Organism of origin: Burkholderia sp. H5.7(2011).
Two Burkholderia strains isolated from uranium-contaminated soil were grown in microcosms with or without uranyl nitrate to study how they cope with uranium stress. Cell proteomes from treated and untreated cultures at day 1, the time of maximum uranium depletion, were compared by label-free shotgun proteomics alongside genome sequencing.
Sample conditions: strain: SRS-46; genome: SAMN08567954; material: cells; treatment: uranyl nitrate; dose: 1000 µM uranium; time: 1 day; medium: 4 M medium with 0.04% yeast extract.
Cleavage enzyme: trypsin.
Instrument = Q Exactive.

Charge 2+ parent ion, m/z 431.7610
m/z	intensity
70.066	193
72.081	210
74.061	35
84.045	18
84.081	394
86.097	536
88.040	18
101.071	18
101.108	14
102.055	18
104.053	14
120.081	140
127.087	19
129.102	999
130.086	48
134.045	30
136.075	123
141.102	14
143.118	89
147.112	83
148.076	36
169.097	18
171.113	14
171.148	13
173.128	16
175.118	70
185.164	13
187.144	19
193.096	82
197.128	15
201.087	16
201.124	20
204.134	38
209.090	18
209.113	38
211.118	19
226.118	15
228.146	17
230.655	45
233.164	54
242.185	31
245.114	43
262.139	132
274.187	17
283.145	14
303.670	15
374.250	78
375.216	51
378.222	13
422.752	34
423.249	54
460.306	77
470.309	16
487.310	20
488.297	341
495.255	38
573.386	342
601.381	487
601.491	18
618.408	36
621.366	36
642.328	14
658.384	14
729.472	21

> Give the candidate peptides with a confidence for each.
ARFLIKD, 0.90

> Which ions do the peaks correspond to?
y1 = 134.045; y2 = 262.139; b2 = 228.146; b3 = 375.216; b4 = 488.297; b5 = 601.381; b6 = 729.472; y2-NH3 = 245.114; b2-NH3 = 211.118; a4 = 460.306; a5 = 573.386; prec-H2O++ = 422.752; prec-NH3++ = 423.249; imm K-NH3 = 84.081; imm L/I = 86.097; imm D = 88.040; imm K = 101.108; imm F = 120.081

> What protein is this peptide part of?
H-NS histone (VL15_13430, A0A0J5WU45, Burkholderia cepacia), residues 94 to 100; it is shared, with other genes numbering 6.

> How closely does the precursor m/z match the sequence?
The expected m/z is 431.7609, making the error +0.2 ppm.

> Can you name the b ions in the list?
b2, b3, b4, b5 and b6.

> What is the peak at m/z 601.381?
The m/z 601.381 peak is b5, meaning the first 5 residues (ARFLI), charge 1+.